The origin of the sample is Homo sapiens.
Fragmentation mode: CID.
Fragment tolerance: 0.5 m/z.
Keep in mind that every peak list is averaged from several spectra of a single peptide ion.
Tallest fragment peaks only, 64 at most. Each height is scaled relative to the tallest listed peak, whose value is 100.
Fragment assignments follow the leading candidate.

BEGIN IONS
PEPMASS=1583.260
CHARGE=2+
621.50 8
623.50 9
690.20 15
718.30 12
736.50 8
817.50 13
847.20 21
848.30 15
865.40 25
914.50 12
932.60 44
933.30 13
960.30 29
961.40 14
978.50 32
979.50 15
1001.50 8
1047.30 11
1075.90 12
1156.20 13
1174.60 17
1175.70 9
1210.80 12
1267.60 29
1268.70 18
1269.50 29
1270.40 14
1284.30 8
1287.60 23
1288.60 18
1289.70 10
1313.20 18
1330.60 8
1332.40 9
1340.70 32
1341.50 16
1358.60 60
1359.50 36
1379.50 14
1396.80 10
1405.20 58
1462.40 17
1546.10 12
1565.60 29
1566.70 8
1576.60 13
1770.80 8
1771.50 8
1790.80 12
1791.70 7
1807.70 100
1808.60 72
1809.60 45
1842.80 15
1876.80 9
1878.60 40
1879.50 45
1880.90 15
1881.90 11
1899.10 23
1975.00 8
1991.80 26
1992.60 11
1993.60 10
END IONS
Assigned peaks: 690.20 (y6); 718.30 (b7-H2O); 736.50 (b7); 865.40 (b8); 914.50 (y8-H2O); 932.60 (y8); 960.30 (b9-H2O); 961.40 (b9-H2O M+1); 978.50 (b9); 979.50 (b9 M+1); 1047.30 (y9); 1174.60 (b11); 1175.70 (b11 M+1); 1267.60 (y11); 1268.70 (y11 M+1); 1269.50 (b12-H2O); 1270.40 (b12-H2O M+1); 1284.30 (y22(2+)); 1287.60 (b12); 1288.60 (b12 M+1); 1330.60 (a13); 1340.70 (b13-H2O); 1341.50 (b13-H2O M+1); 1358.60 (b13); 1359.50 (b13 M+1); 1379.50 (y12-NH3); 1396.80 (y12); 1462.40 (y26(2+)); 1565.60 (y13-NH3); 1566.70 (y13-NH3 M+1); 1790.80 (y15-NH3); 1791.70 (y15-NH3 M+1); 1807.70 (y15); 1808.60 (y15 M+1); 1878.60 (y16); 1879.50 (y16 M+1); 1880.90 (b17-H2O); 1899.10 (b17); 1975.00 (y17-NH3); 1991.80 (y17)
Candidate sequences:
* ELDALGHELPVLAPQWEGYDELQTDGNR: 99%
Mods: none
Molecular formula: C139H209N37O48
Calculated mass: 3164.5051 Da
Matched intensity: 73%
Cleavages seen: 13 of 27
Species: Homo sapiens